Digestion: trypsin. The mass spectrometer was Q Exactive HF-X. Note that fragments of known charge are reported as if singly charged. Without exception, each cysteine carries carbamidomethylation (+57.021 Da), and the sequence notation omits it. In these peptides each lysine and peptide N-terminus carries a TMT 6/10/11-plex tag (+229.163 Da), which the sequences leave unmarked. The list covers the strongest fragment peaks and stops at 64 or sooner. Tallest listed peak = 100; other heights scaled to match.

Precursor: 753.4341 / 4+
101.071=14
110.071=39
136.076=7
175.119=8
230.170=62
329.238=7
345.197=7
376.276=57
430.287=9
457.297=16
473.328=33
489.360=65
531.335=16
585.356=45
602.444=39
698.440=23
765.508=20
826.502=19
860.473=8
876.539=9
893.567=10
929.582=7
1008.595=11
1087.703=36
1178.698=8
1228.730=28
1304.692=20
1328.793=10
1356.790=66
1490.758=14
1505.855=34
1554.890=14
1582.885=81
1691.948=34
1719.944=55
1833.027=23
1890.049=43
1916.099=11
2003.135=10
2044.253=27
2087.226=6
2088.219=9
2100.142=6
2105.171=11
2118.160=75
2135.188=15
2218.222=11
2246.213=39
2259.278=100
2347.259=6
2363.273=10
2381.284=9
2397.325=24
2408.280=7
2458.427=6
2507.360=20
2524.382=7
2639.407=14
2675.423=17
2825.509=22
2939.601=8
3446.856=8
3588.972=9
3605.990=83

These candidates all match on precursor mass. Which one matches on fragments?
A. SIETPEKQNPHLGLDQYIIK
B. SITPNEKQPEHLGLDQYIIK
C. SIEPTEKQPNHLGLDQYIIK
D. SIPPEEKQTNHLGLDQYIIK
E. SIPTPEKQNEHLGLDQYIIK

SITPNEKQPEHLGLDQYIIK, choice B.

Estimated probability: 99%
Peaks accounted for:
imm(Q)	101.071
imm(H)	110.071
imm(Y)	136.076
intact tag	230.170
y1	376.276
b2	430.287
y2	489.360
b3	531.335
y3	602.444
y4	765.508
b11++	860.473
y5-NH3	876.539
y5	893.567
y6	1008.595
y8	1178.698
b7	1228.730
a8	1328.793
b8	1356.790
prec++	1505.855
a10	1554.890
b10	1582.885
a11	1691.948
b11	1719.944
b12	1833.027
b13	1890.049
b14	2003.135
b15-H2O	2100.142
b15	2118.160
a16	2218.222
b16	2246.213